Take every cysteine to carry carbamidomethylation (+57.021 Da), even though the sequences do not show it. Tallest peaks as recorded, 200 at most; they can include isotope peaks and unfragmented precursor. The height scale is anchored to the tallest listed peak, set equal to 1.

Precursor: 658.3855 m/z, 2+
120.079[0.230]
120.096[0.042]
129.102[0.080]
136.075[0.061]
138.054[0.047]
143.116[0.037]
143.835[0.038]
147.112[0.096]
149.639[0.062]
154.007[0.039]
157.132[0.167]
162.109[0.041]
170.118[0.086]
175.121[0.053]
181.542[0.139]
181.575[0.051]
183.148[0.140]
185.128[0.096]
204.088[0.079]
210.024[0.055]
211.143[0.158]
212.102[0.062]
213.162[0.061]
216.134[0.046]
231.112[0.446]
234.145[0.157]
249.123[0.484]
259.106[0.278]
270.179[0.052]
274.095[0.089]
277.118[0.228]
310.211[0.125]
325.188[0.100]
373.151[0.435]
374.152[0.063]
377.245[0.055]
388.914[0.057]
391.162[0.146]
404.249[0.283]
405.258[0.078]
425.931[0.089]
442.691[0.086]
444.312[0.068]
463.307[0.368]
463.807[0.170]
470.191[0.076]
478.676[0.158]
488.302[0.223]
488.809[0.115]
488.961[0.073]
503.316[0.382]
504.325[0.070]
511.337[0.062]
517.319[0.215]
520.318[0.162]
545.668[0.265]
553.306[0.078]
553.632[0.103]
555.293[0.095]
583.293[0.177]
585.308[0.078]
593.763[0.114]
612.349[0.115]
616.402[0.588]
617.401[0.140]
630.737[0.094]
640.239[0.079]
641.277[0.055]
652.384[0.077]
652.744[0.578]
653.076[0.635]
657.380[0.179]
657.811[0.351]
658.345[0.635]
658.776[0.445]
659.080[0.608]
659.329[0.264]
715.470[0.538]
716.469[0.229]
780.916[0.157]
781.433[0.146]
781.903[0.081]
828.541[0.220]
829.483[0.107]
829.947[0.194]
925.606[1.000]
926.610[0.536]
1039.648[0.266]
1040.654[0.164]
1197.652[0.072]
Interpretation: EFNPLVIVGLSK (secure, 99%)
Mods: none
Molecular formula: C62H102N14O17
Theoretical neutral mass: 1314.7547 Da
Mass error: +1.3 ppm
Bond coverage: 8 of 11
From protein: Coagulation factor V (F5, P12259)
Species: Homo sapiens
Observed mass: 1314.756 Da
Fragment matches: 120.079 -> immonium F | 129.102 -> y1-H2O | 147.112 -> y1 | 183.148 -> internal PL-CO | 211.143 -> internal PL | 212.102 -> internal NP | 216.134 -> y2-H2O | 234.145 -> y2 | 249.123 -> a2 | 259.106 -> b2-H2O | 270.179 -> internal IVG | 277.118 -> b2 | 310.211 -> internal PLV | 325.188 -> internal NPL | 373.151 -> b3-H2O | 374.152 -> b3-H2O M+1 | 391.162 -> b3 | 404.249 -> y4 | 463.307 -> y9^2+ | 463.807 -> y9^2+ M+1 | 503.316 -> y5 | 616.402 -> y6 | 617.401 -> y6 M+1 | 715.470 -> y7 | 716.469 -> y7 M+1 | 925.606 -> y9 | 926.610 -> y9 M+1 | 1039.648 -> y10 | 1040.654 -> y10 M+1

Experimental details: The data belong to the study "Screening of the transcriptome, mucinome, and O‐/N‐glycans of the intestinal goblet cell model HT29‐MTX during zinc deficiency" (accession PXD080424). The sample material stems from Homo sapiens. Digestion enzyme: trypsin. Measured on Orbitrap Eclipse (HCD).